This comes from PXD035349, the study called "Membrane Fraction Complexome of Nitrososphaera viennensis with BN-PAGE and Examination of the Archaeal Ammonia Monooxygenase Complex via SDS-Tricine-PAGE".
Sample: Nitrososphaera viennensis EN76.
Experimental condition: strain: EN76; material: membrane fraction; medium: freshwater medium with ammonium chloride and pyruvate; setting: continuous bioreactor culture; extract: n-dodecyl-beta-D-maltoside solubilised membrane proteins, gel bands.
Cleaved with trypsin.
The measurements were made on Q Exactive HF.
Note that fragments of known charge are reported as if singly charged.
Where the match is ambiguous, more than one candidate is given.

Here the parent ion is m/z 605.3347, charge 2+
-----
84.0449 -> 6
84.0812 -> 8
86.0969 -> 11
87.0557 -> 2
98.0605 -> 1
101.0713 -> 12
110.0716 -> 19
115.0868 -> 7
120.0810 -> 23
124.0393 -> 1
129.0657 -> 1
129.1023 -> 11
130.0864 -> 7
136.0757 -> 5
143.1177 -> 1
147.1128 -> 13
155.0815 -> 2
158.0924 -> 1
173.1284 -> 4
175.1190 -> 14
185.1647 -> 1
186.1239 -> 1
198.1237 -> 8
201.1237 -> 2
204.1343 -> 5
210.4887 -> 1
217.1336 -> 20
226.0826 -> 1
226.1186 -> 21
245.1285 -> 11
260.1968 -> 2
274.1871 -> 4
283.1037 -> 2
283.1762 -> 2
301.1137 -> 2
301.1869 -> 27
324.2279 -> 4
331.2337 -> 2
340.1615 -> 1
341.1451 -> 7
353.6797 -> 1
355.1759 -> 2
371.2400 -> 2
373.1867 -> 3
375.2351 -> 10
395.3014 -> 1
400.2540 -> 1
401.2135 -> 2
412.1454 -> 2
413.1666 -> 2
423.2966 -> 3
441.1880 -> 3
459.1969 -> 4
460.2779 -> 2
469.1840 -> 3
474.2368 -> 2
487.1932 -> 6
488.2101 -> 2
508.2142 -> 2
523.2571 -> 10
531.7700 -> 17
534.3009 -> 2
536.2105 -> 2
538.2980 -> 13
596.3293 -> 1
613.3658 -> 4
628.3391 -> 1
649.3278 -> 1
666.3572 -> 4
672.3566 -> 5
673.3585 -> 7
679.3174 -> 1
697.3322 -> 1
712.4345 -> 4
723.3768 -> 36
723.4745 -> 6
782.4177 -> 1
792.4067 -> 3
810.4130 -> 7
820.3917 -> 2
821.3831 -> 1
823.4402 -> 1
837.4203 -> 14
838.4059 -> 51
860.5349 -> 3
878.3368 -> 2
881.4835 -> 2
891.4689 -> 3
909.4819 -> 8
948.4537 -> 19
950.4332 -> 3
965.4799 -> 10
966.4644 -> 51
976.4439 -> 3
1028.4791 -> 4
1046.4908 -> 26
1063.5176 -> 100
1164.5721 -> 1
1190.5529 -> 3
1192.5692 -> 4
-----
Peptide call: EGYHPILVPGK 99%
Error: -0.4 ppm | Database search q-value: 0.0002 | Taxon: Nitrososphaera viennensis | Observed mass: 1208.655 Da
What each peak is: imm E-H2O 84.0449; imm K-NH3 84.0812; imm L/I 86.0969; imm H 110.0716; y1-H2O 129.1023; y1-NH3 130.0864; imm Y 136.0757; y1 147.1128; y2-H2O 186.1239; y2 204.1343; y3-H2O 283.1762; y3 301.1869; b6-H2O^2+ 340.1615; y4 400.2540; a4 459.1969; b4-H2O 469.1840; b4 487.1932; precursor-H2O^2+ 596.3293; b6-H2O 679.3174; b6 697.3322; y7 723.4745; a7 782.4177; b7-H2O 792.4067; b7 810.4130; y8 860.5349; a8 881.4835; b8-H2O 891.4689; b8 909.4819